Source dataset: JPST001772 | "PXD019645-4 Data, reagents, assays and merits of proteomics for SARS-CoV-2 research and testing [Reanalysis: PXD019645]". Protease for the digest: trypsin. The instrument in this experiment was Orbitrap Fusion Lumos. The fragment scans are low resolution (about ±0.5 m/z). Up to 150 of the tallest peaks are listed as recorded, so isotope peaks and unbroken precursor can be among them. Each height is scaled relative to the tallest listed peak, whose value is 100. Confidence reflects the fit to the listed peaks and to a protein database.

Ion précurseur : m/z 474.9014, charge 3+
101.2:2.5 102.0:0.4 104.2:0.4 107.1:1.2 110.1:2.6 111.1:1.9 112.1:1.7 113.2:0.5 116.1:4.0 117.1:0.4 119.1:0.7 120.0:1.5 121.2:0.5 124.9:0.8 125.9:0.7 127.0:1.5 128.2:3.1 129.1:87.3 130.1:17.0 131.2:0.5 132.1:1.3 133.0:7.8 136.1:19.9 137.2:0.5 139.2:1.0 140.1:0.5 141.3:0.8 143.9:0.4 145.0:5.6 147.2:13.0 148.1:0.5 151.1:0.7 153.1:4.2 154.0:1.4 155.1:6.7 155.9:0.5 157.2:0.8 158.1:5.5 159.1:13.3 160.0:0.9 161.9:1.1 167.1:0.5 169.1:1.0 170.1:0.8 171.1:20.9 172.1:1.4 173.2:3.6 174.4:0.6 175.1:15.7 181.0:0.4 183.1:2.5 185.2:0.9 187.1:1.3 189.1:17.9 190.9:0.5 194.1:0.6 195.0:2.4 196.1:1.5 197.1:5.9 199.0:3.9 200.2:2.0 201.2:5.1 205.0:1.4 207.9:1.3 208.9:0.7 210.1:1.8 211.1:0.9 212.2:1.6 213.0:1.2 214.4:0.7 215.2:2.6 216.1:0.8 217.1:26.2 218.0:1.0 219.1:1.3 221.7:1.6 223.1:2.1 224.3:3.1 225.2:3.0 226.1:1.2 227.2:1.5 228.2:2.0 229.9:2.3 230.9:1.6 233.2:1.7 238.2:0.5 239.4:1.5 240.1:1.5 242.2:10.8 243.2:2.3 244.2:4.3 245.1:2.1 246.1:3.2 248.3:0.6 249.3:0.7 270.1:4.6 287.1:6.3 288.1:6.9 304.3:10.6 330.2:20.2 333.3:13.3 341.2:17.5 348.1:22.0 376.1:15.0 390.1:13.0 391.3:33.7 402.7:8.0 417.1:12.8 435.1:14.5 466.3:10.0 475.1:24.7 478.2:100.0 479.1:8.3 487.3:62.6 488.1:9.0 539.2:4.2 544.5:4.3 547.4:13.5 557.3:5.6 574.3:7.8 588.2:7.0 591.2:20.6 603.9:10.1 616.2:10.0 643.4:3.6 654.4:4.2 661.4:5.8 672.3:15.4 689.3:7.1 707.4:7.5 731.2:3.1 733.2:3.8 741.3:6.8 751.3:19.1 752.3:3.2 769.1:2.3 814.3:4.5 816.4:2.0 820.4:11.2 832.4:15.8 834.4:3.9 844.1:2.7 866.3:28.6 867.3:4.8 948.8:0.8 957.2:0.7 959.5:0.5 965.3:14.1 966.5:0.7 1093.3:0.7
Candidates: {"TDLKVDC(+57.02)LSSER": "99%"}
Calculated mass: 1421.6820 Da; Precursor mass error: +0.2 ppm; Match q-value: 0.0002; Observed mass: 1421.682 Da; Residues the ladder does not order: S10-E11
Fragment assignments: y1 175.1, y3 391.3, y4 478.2, y5 591.2, y6 751.3, y6(2+) 376.1, y7 866.3, y8 965.3, y9(2+) 547.4, y10(2+) 603.9, y11(2+) 661.4, b2 217.1, b3 330.2, b5 557.3, b6 672.3, b7 832.4, b7(2+) 417.1, y1-17 158.1, y5-17 574.3, b2-18 199.0, a2 189.1, y4 isotope 479.1, y6 isotope 752.3, y7 isotope 867.3, y8 isotope 966.5